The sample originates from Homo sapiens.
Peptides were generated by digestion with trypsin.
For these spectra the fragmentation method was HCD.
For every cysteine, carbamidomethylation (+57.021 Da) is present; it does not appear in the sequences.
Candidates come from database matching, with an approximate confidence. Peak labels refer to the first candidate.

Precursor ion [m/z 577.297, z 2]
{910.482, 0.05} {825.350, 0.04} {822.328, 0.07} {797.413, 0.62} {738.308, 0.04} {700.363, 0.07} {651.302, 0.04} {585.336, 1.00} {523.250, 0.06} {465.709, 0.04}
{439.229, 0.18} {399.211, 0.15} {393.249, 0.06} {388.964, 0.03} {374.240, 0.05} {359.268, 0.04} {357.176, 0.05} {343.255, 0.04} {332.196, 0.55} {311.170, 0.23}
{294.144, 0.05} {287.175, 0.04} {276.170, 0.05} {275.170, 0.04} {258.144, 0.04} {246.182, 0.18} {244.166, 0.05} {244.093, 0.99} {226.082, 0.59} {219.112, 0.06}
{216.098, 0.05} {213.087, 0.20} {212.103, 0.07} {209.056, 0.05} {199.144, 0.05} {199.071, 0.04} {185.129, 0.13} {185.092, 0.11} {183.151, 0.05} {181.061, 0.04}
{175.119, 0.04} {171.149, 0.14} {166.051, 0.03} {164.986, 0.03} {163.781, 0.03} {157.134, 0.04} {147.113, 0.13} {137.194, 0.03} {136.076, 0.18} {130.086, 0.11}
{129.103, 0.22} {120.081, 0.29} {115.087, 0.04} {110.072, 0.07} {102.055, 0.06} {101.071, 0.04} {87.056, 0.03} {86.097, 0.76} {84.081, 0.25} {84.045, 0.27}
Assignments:
147.113 y1 +K
275.170 y2 +Q
374.240 y3 +V
585.336 y5 +PN
700.363 y6 +D
797.413 y7 +P
399.211 y7++
244.093 b2 +EN
357.176 b3 +L
129.103 y1-H2O
130.086 y1-NH3
258.144 y2-NH3
226.082 b2-H2O
102.055 a1
216.098 a2
185.092 internal-PD-CO
212.103 internal-PN
213.087 internal-PD
311.170 internal-PNV
439.229 internal-PNVQ
523.250 internal-PDPNV
84.045 immonium E-H2O
84.081 immonium K-NH3
86.097 immonium L/I
87.056 immonium N
101.071 immonium Q
Call: ENLPDPNVQK
Probability correct: 0.99
PTMs: none
Chemical formula: C49H80N14O18
Calculated monoisotopic mass: 1152.5775 Da
Explained intensity: 70%
Backbone bonds with an ion: 7 of 9
Organism: Homo sapiens
Order not shown by the fragments: E1-N2, P6-N7